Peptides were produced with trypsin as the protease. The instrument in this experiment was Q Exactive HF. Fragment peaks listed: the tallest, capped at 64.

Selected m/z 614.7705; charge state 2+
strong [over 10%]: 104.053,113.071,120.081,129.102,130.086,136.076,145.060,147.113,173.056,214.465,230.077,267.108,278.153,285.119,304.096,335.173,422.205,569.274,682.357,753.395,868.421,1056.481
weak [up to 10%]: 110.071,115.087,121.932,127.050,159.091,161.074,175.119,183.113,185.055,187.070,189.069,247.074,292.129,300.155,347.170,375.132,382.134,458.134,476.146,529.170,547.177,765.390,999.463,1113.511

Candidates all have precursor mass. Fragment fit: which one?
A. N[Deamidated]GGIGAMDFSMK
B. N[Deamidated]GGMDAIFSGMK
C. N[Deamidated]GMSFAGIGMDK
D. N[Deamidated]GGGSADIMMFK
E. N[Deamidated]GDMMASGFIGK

B, that is, N[Deamidated]GGMDAIFSGMK. For the b and y ions, the match counts are 7 for A, 15 for B, 5 for C, 6 for D and 4 for E.

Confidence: 99%
What each peak is: 147.11: y1 | 278.15: y2 | 335.17: y3 | 422.21: y4 | 569.27: y5 | 682.36: y6 | 753.40: y7 | 868.42: y8 | 999.46: y9 | 1056.48: y10 | 1113.51: y11 | 173.06: b2 | 230.08: b3 | 476.15: b5 | 547.18: b6 | 129.10: y1-18 | 130.09: y1-17 | 458.13: b5-18 | 529.17: b6-18 | 145.06: a2 | 161.07: int GM-28 | 187.07: int DA | 189.07: int GM | 247.07: int MD | 292.13: int FSG | 300.16: int DAI | 304.10: int GMD | 375.13: int GMDA | 104.05: Imm-M | 120.08: Imm-F